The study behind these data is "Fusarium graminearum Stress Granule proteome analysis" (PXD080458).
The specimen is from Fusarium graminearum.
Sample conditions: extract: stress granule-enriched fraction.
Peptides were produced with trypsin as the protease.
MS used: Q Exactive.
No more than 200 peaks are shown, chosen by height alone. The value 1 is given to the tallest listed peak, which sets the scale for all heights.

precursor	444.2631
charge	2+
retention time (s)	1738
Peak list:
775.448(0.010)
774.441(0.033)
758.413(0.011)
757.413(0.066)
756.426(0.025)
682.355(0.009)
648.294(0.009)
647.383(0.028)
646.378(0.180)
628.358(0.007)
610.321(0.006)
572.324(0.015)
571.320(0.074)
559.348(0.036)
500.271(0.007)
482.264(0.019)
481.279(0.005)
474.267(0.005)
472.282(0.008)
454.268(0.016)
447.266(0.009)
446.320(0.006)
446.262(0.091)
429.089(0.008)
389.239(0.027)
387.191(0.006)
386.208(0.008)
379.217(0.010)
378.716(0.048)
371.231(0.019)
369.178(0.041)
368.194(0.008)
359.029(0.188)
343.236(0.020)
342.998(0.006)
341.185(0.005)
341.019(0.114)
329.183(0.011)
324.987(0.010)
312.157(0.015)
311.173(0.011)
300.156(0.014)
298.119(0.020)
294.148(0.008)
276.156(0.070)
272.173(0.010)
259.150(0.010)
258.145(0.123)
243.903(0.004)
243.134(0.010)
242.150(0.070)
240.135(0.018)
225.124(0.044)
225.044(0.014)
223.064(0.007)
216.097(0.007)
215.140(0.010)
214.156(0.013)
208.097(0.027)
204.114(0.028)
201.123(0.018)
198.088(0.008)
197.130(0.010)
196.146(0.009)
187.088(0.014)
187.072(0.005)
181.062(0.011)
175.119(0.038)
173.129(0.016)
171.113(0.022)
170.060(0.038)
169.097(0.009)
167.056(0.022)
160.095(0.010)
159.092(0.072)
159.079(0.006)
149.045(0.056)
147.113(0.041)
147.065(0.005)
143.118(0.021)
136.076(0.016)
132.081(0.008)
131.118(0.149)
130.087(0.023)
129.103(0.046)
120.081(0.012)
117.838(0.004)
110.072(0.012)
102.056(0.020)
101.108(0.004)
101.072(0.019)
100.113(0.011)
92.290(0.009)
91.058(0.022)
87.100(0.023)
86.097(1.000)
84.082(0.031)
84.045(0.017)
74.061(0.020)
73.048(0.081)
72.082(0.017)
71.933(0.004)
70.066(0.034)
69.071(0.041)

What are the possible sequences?
1) IQSLGLEK (confidence 99%)

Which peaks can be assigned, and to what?
Imm-E-H2O 84.045; Imm-K-NH3 84.082; Imm-L/I 86.097; Imm-L/I 13C 87.100; Imm-Q 101.072; Imm-K 101.108; Imm-E 102.056; y1-H2O+ 129.103; y1-NH3+ 130.087; internal-LG-CO 143.118; y1+ 147.113; internal-LG 171.113; internal-SL-CO 173.129; internal-QS-H2O 198.088; internal-SL 201.123; a2+ 214.156; internal-LE-CO 215.140; internal-QS 216.097; b2-NH3+ 225.124; b2+ 242.150; internal-LE 243.134; y2-H2O+ 258.145; y2-H2O+ 13C 259.150; y2+ 276.156; internal-GLE 300.156; b3-H2O+ 311.173; b3-NH3+ 312.157; b3+ 329.183; y3-H2O+ 371.231; y7-H2O++ 378.716; y7-H2O++ 13C 379.217; y3+ 389.239; y4+ 446.262; y4+ 13C 447.266; b5-H2O+ 481.279; b5-NH3+ 482.264; y5+ 559.348; y6+ 646.378; y6+ 13C 647.383; y7-H2O+ 756.426; y7-NH3+ 757.413; y7-NH3+ 13C 758.413; y7+ 774.441; y7+ 13C 775.448

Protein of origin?
Uroporphyrinogen decarboxylase (FUG_LOCUS580641, A0A2H3FUA0, Gibberella zeae), residues 247 to 254.

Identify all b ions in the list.
b2 and b3.

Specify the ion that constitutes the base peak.
mz=86.097; ion=Imm-L/I; description=the immonium ion of leucine or isoleucine